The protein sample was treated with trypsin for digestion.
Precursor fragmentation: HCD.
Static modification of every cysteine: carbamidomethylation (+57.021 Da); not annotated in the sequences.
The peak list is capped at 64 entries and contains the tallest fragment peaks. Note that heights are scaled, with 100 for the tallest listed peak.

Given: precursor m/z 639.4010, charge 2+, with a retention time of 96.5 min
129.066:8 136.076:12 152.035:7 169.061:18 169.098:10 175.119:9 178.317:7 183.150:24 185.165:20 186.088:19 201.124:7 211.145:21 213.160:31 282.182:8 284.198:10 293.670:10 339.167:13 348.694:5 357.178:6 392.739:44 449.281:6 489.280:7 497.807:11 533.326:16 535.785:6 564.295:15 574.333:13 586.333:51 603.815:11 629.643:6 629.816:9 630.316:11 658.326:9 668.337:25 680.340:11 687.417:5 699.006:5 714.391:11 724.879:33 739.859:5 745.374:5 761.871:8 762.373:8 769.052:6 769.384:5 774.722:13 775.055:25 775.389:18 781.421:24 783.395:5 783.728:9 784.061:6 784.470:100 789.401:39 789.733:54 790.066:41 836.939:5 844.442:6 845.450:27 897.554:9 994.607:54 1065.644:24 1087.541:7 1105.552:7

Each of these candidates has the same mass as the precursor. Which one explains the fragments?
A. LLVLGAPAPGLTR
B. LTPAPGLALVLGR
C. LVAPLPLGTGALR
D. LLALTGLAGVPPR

C. Matched b and y ions per candidate: 1 for A, 1 for B, 13 for C and 1 for D.

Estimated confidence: 99%
Peaks accounted for:
784.47 → y8
994.61 → y10
392.74 → y8^2
213.16 → b2
1065.64 → y11
185.17 → a2
533.33 → y11^2
574.33 → y6
497.81 → y10^2
284.20 → b3
175.12 → y1
897.55 → y9
282.18 → internal APL
449.28 → y9^2
687.42 → y7